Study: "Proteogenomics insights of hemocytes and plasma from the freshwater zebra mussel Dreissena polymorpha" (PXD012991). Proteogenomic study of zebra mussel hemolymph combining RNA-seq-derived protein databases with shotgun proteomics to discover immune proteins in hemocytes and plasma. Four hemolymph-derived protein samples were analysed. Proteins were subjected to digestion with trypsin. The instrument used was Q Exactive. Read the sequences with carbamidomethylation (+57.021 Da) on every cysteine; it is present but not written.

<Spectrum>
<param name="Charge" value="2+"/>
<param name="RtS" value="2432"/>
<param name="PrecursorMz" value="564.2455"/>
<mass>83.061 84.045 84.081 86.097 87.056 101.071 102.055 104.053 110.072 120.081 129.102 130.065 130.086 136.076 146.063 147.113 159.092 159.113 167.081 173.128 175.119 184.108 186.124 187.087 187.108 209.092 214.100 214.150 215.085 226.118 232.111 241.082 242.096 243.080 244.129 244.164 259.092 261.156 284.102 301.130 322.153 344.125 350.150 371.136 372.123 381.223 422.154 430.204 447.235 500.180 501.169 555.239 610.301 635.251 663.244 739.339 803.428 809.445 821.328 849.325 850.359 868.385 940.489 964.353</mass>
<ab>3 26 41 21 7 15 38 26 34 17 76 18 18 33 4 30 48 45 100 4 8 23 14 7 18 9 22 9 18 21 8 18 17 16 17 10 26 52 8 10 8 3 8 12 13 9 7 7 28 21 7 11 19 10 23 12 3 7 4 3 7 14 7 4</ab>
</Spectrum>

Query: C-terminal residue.
Lysine, written K.

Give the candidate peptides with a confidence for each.
  QMEEYWNK (99%)

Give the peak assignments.
m/z 84.045: imm E-H2O
m/z 84.081: imm K-NH3
m/z 87.056: imm N
m/z 101.071: a1
m/z 102.055: imm E
m/z 104.053: imm M
m/z 129.102: y1-H2O
m/z 130.086: y1-NH3
m/z 136.076: imm Y
m/z 147.113: y1
m/z 159.092: imm W
m/z 232.111: a2
m/z 242.096: b2-H2O
m/z 243.080: b2-NH3
m/z 244.129: y2-NH3
m/z 261.156: y2
m/z 371.136: b3-H2O
m/z 372.123: b3-NH3
m/z 422.154: internal EEY
m/z 430.204: y3-NH3
m/z 447.235: y3
m/z 500.180: b4-H2O
m/z 501.169: b4-NH3
m/z 555.239: p-H2O 2+
m/z 610.301: y4
m/z 663.244: b5-H2O
m/z 739.339: y5
m/z 849.325: b6-H2O
m/z 868.385: y6
m/z 964.353: b7-NH3

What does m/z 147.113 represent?
m/z 147.113 is identified as y1, representing the last residue (K), charge 1+.